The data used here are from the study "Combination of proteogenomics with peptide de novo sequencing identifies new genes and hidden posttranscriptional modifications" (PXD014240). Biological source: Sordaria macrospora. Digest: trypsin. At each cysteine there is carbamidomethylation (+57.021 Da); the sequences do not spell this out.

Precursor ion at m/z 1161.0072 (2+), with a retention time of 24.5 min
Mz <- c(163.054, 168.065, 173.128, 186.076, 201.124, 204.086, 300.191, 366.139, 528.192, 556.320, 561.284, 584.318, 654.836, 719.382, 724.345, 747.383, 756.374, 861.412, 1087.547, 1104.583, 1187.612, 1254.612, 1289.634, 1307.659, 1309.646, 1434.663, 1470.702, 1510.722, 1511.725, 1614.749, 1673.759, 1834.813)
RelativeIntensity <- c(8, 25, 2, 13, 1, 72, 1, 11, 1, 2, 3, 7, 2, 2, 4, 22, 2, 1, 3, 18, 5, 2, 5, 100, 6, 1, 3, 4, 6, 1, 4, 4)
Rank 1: SIVFHYPN(HexNAc2Hex5)K - probable, 90%
Modifications: an N-glycan of composition HexNAc2Hex5 on N8; Calculated mass: 2319.9992 Da; Precursor error: +0.3 ppm; Explained intensity: 85%; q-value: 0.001; Protein match: superoxide dismutase (SMACR_00396, A0A8S8ZVL3); Species: Sordaria macrospora; Measured neutral mass: 2320.000 Da
Annotation:
* 168.07 = oxonium HexNAc-2H2O
* 173.13 = a(2)
* 186.08 = oxonium HexNAc-H2O
* 201.12 = b(2)
* 204.09 = oxonium HexNAc
* 300.19 = b(3)
* 366.14 = oxonium HexHexNAc
* 528.19 = oxonium Hex2HexNAc
* 556.32 = a(5)
* 584.32 = b(5)
* 719.38 = a(6)
* 747.38 = b(6)
* 1104.58 = Y0
* 1307.66 = Y1
* 1510.72 = Y2
* 1511.73 = Y2 13C
* 1834.81 = Y4